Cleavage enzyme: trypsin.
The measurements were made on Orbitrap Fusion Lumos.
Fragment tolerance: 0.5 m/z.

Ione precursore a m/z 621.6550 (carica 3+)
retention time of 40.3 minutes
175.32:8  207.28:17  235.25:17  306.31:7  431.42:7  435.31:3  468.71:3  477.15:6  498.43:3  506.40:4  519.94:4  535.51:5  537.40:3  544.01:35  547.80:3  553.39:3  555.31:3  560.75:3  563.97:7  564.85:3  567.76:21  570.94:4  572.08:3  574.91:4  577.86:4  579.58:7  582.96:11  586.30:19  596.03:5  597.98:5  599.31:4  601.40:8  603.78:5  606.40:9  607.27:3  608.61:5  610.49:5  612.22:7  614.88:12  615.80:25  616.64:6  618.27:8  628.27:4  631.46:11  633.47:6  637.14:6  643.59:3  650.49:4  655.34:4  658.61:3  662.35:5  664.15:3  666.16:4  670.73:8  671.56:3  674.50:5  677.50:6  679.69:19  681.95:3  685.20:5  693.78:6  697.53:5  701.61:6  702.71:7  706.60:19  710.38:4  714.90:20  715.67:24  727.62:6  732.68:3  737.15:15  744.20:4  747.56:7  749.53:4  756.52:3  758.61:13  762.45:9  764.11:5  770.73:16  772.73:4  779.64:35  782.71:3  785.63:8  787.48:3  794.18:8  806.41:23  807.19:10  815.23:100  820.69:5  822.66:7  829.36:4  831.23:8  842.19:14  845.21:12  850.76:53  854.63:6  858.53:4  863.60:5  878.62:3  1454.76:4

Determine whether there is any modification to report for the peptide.
No, none.

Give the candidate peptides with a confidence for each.
YAAEAEAAPLRRPYER - secure

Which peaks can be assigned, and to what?
y1 175.32
a2 207.28
b2 235.25
b4 435.31
y8(2+) 544.01
y10(2+) 614.88
p-18(3+) 615.80
b12(2+) 650.49
y11(2+) 679.69
y12(2+) 714.90
y13(2+) 779.64
y14-17(2+) or y14-18(2+) 806.41
y14(2+) 815.23
b15(2+) 845.21
y15(2+) 850.76
y6-18 858.53

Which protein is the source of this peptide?
RRM domain-containing protein (LOC110089968, A0A6J0V9X4), residues 409 to 424.

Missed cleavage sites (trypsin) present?
The enzyme failed to cut after R11, giving a count of 1.

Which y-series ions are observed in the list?
y1, y8, y10, y11, y12, y13, y14 and y15.